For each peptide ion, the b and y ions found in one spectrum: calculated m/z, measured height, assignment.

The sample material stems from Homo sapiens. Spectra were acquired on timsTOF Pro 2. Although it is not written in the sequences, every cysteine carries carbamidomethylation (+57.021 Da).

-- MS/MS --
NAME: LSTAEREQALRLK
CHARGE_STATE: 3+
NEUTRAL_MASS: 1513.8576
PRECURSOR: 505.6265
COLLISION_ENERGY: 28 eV
529.38 (0.335) "y4"
571.84 (0.471) "y9 2+"
600.42 (0.471) "y5"
607.35 (0.476) "y10 2+"
657.88 (0.571) "y11 2+"
701.39 (1.000) "y12 2+"

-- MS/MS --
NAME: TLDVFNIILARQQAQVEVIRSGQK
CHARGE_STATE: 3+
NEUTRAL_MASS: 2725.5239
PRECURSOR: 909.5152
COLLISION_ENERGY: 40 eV
576.30 (0.544) "b5"
787.48 (0.497) "y7"
803.43 (0.599) "b7"
813.96 (0.497) "y14 2+"
906.01 (0.810) "b16 2+"
906.02 (0.061) "y16 2+"
962.56 (0.701) "y17 2+"
970.53 (1.000) "b17 2+"
1015.59 (0.306) "y9"
1019.10 (0.877) "y18 2+"
1076.12 (0.626) "y19 2+"
1076.61 (0.755) "b19 2+"
1149.66 (0.571) "y20 2+"

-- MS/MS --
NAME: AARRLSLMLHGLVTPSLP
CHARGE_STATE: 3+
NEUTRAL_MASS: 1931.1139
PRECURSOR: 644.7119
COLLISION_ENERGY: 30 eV
229.15 (0.908) "y2"
603.85 (0.052) "b11 2+"
660.39 (0.689) "b12 2+"
709.92 (0.546) "b13 2+"
760.45 (1.000) "b14 2+"
852.49 (0.563) "b16 2+"
895.53 (0.764) "y16 2+"
909.03 (0.667) "b17 2+"

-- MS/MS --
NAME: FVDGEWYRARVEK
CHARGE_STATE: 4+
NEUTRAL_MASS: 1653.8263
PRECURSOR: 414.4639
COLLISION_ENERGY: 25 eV
375.22 (0.638) "y3"
461.27 (0.457) "y7 2+"
554.31 (1.000) "y8 2+"
618.83 (0.542) "y9 2+"
640.81 (0.337) "b10 2+"
647.34 (0.457) "y10 2+"
704.85 (0.995) "y11 2+"

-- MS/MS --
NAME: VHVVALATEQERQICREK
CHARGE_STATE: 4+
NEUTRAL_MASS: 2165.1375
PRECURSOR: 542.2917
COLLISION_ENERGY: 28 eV
310.20 (0.456) "b6 2+"
336.20 (0.296) "b3"
396.24 (0.401) "b8 2+"
432.26 (0.577) "y3"
435.27 (0.445) "b4"
495.27 (0.503) "y7 2+"
506.31 (1.000) "b5"
559.79 (0.595) "y8 2+"
589.31 (0.033) "b11 2+"
592.29 (0.033) "y4"
619.39 (0.376) "b6"
623.82 (0.985) "y9 2+"
688.34 (0.525) "y10 2+"
690.43 (0.296) "b7"
705.37 (0.931) "y5"
738.86 (0.643) "y11 2+"
774.38 (0.653) "y12 2+"
791.48 (0.387) "b8"
830.93 (0.277) "y13 2+"
866.44 (0.464) "y14 2+"

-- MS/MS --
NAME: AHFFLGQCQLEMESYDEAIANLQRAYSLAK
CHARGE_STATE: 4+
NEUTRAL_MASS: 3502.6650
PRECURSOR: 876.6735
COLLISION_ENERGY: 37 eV
337.18 (0.448) "b6 2+"
356.17 (0.175) "b3"
401.21 (0.552) "b7 2+"
418.27 (0.269) "y4"
481.22 (0.232) "b8 2+"
503.24 (0.283) "b4"
545.25 (0.431) "b9 2+"
601.79 (0.529) "b10 2+"
616.32 (0.461) "b5"
617.85 (0.569) "y11 2+"
666.31 (1.000) "b11 2+"
673.35 (0.300) "b6"
674.39 (0.168) "y12 2+"
709.91 (0.451) "y13 2+"
731.83 (0.236) "b12 2+"
774.43 (0.215) "y14 2+"
796.36 (0.812) "b13 2+"
801.40 (0.414) "b7"
831.94 (0.246) "y15 2+"
839.87 (0.162) "b14 2+"
913.48 (0.384) "y16 2+"
956.99 (0.401) "y17 2+"
961.43 (0.427) "b8"
1021.51 (0.660) "y18 2+"
1087.03 (0.532) "y19 2+"
1089.49 (0.239) "b9"
1151.55 (0.609) "y20 2+"
1171.02 (0.441) "b20 2+"
1202.58 (0.209) "b10"
1208.10 (0.350) "y21 2+"
1234.69 (0.209) "y11"
1272.13 (0.300) "y22 2+"
1331.62 (0.158) "b11"
1352.14 (0.182) "y23 2+"

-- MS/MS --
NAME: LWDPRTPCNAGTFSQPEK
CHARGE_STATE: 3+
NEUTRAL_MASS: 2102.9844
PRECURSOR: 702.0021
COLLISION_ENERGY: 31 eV
276.16 (0.112) "y2"
300.17 (0.338) "b2"
334.68 (0.161) "b5 2+"
368.19 (0.179) "y6 2+"
373.21 (0.127) "y3"
415.20 (0.312) "b3"
418.71 (0.176) "y7 2+"
447.22 (0.128) "y8 2+"
482.74 (0.061) "y9 2+"
501.27 (0.110) "y4"
513.74 (0.143) "b8 2+"
539.76 (0.139) "y10 2+"
570.77 (0.187) "b9 2+"
588.30 (0.130) "y5"
606.28 (0.076) "b10 2+"
619.78 (0.136) "y11 2+"
634.80 (0.110) "b11 2+"
668.30 (0.071) "y12 2+"
668.35 (0.040) "b5"
685.32 (0.114) "b12 2+"
718.83 (0.109) "y13 2+"
735.37 (0.176) "y6"
758.85 (0.050) "b13 2+"
769.40 (0.124) "b6"
796.88 (0.125) "y14 2+"
802.37 (0.127) "b14 2+"
836.41 (0.124) "y7"
845.40 (1.000) "y15 2+"
866.40 (0.128) "b15 2+"
893.44 (0.338) "y8"
902.92 (0.815) "y16 2+"
964.47 (0.099) "y9"
979.45 (0.119) "b17 2+"
995.96 (0.511) "y17 2+"
1026.48 (0.061) "b8"
1078.52 (0.011) "y10"
1140.53 (0.098) "b9"
1211.56 (0.077) "b10"
1268.58 (0.038) "b11"
1335.60 (0.069) "y12"
1369.63 (0.088) "b12"